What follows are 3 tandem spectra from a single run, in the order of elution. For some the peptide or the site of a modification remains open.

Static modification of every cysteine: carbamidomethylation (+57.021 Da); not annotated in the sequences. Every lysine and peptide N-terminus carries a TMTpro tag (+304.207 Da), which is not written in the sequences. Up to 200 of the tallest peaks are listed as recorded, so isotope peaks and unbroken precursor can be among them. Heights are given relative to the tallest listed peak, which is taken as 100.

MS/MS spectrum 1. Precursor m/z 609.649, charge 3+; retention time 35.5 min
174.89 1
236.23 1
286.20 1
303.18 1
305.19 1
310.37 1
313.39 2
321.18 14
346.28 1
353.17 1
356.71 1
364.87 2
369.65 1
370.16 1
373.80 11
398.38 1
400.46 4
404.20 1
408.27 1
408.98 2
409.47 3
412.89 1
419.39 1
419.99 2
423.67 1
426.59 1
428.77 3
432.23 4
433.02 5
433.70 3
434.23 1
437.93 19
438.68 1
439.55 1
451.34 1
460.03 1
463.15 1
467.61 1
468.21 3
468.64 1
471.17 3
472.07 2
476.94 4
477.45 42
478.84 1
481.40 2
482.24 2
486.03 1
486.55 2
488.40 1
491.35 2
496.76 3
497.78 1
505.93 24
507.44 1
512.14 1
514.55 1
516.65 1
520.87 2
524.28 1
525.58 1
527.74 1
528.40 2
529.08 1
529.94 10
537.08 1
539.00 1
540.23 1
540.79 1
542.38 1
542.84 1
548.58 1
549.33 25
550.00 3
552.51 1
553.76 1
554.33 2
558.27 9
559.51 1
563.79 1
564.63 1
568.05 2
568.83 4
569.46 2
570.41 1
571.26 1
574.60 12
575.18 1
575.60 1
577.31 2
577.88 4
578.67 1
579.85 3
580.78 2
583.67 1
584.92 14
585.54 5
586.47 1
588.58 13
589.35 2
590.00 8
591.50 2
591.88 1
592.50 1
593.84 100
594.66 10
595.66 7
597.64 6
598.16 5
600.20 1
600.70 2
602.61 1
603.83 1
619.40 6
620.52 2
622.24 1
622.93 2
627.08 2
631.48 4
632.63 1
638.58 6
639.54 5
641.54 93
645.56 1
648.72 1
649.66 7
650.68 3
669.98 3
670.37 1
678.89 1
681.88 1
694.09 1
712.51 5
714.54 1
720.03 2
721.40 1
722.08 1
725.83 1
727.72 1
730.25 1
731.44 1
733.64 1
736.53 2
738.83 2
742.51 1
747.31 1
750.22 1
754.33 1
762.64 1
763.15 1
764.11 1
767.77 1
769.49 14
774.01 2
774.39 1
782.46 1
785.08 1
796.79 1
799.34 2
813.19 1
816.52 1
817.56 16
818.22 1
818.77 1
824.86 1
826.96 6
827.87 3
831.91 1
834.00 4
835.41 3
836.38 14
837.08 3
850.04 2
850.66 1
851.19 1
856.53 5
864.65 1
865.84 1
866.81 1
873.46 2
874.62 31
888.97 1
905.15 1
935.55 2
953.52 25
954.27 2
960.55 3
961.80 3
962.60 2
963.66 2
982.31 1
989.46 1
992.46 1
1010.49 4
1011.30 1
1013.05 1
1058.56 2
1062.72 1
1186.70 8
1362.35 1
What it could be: {"GETGPAGPSGAP[Oxidation]GPAGAR": "90%"}
Formula: C70[13C]7H124N22[15N]2O27
Matched peaks: y7^2+ 321.18, b5^2+ 373.80, y10^2+ 428.77, b7^2+ 437.93, y11^2+ 477.45, b2 491.35, y12^2+ 505.93, b9^2+ 529.94, b10-18^2+ 549.33, b10^2+ 558.27, b3-18 574.60, b11-18^2+ 584.92, y14^2+ 590.00, b11^2+ 593.84, b4-18 631.48, b4-18 M+1 632.63, y7 641.54, y8 712.51, y9 769.49, b6 817.56, b7 874.62, y11 953.52, y12 1010.49, y12 M+1 1011.30, b11 1186.70

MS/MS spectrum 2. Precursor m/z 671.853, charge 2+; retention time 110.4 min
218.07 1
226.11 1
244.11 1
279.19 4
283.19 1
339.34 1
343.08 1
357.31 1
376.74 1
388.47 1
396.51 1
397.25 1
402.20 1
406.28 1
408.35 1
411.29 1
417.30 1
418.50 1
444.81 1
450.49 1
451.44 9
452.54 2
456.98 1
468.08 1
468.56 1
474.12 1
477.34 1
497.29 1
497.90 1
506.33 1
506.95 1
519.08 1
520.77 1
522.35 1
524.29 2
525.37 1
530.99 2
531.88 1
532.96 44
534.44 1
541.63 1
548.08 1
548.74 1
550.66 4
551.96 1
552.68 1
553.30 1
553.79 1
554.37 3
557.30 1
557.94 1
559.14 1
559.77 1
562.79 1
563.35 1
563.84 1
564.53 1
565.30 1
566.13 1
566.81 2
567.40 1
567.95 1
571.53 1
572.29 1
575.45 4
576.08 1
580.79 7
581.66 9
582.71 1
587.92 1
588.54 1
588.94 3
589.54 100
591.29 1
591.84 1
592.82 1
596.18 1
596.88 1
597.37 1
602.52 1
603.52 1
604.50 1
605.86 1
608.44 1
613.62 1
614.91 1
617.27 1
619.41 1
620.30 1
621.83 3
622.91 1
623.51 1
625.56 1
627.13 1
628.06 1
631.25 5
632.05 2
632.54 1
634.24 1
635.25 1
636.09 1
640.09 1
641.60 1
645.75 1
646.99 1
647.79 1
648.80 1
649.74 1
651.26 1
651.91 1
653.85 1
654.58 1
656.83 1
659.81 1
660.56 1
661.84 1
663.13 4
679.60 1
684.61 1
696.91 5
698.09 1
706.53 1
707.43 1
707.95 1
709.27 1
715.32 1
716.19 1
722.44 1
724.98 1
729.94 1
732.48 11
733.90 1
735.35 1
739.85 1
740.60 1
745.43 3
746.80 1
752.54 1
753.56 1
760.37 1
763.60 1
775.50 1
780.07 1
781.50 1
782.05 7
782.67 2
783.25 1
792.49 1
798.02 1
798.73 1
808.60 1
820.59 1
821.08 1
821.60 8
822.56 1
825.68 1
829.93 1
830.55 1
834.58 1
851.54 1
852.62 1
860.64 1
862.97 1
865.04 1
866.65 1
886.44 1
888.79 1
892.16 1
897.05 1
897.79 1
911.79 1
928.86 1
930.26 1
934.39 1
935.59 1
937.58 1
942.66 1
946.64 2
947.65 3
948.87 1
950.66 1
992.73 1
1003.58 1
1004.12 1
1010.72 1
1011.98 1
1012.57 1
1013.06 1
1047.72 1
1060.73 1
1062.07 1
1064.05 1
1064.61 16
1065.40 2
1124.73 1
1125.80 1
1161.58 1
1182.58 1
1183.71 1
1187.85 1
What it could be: {"TAMNVNEIF": "80%"}
Matched peaks: y2 279.19, prec-18^2+ 663.13, b5 821.60, b5 M+1 822.56, b7 1064.61

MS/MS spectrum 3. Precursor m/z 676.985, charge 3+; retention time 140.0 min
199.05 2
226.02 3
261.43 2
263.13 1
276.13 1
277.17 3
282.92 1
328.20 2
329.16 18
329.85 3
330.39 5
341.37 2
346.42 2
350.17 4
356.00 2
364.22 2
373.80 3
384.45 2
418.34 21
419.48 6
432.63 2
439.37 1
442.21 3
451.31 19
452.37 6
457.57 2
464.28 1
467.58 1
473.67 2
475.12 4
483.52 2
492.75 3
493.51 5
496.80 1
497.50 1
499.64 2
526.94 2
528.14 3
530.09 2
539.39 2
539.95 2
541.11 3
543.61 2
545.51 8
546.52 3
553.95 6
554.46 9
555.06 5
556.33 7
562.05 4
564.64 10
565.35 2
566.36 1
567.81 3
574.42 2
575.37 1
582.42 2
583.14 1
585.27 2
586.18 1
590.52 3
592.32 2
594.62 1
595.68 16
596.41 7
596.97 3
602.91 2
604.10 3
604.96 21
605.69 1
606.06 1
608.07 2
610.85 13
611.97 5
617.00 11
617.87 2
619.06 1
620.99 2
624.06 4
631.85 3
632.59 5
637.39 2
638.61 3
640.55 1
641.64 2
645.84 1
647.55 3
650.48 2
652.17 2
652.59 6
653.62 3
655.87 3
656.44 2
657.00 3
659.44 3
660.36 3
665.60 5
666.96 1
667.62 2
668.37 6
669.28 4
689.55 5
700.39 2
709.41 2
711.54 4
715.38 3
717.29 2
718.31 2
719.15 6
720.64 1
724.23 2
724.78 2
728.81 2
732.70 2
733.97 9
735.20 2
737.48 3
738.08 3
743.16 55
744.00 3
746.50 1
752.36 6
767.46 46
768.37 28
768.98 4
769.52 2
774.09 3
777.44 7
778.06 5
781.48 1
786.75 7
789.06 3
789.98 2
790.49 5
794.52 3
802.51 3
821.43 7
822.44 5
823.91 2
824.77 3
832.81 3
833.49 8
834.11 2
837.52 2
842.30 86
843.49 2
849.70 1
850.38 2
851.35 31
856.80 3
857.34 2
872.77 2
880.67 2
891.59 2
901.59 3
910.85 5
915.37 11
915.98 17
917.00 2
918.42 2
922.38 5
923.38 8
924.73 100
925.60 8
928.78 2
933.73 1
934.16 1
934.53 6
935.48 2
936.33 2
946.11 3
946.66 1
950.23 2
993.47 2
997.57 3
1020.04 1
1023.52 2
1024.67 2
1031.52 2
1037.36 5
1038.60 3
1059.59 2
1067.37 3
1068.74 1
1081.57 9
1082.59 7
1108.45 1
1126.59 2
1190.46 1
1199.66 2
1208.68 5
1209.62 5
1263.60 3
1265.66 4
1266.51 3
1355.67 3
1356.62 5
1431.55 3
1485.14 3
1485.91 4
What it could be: {"ISFDPQDTFESEFY": "90%"}
Formula: C88[13C]7H130N16[15N]2O31
Matched peaks: y2 329.16, b1 418.34, b1 M+1 419.48, b7-18^2+ or y4 545.51, b7^2+ 554.46, b8-18^2+ 595.68, b8^2+ 604.96, b10-18^2+ 733.97, b10^2+ 743.16, b4 767.46, b4 M+1 768.37, y6 821.43, b12-18^2+ 842.30, b12^2+ 851.35, b13-18^2+ 915.37, y7 922.38, b13^2+ 924.73, y8 1037.36, b8 1208.68, b9 1355.67

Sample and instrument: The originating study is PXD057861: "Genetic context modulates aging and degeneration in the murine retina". Organism: Mus musculus. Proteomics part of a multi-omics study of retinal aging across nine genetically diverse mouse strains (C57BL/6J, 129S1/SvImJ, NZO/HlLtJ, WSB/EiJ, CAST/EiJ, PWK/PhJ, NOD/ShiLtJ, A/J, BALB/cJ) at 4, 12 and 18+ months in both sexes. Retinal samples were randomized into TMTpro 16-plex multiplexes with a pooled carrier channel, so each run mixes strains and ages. Conditions of this sample: material: retina; mixed conditions: nine mouse strains at 4, 12 and 18 months, both sexes, plus pooled carrier channel. The protein sample was treated with trypsin for digestion. Run on Orbitrap Eclipse, fragmented with CID. Fragment masses are of low resolution, good to about 0.5 m/z.